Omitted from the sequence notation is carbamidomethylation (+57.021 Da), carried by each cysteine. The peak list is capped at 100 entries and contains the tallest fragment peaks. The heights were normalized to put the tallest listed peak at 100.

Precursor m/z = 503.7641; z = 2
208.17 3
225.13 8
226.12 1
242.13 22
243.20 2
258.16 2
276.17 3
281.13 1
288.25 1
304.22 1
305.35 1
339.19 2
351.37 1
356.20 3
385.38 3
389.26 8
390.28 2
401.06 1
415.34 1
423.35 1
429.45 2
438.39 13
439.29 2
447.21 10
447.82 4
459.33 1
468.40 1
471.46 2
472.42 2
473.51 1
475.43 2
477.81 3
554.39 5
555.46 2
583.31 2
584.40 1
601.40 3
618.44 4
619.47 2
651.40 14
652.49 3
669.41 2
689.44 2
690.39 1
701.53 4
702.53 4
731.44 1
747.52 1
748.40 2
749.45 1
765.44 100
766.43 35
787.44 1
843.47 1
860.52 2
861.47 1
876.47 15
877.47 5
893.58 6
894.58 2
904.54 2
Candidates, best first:
* LQNFDIEK 99%
Mods: none | Bond coverage: 5 of 7 | Organism: Mesomycoplasma hyopneumoniae
Assignments: 225.13 (b2-NH3), 242.13 (b2), 258.16 (y2-H2O), 276.17 (y2), 356.20 (b3), 389.26 (y3), 390.28 (y3 isotope), 438.39 (y7-H2O 2+), 447.21 (y7 2+), 601.40 (b5-NH3), 618.44 (b5), 651.40 (y5), 652.49 (y5 isotope), 748.40 (y6-NH3), 749.45 (y6-NH3 isotope), 765.44 (y6), 766.43 (y6 isotope), 876.47 (y7-NH3), 877.47 (y7-NH3 isotope), 893.58 (y7), 894.58 (y7 isotope)

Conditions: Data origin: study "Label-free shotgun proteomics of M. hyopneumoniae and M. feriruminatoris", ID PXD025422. Species in the dataset: Mesomycoplasma hyopneumoniae 232 and Mycoplasma feriruminatoris. Sample details: strain: 232; material: cells; medium: Hayflick medium without glucose with 0.5% sodium pyruvate; time: 48 h growth. Proteolytic enzyme: trypsin. Fragmentation: CID; instrument: LTQ Orbitrap Velos. Fragments were measured at unit resolution, so match them within 0.5 m/z.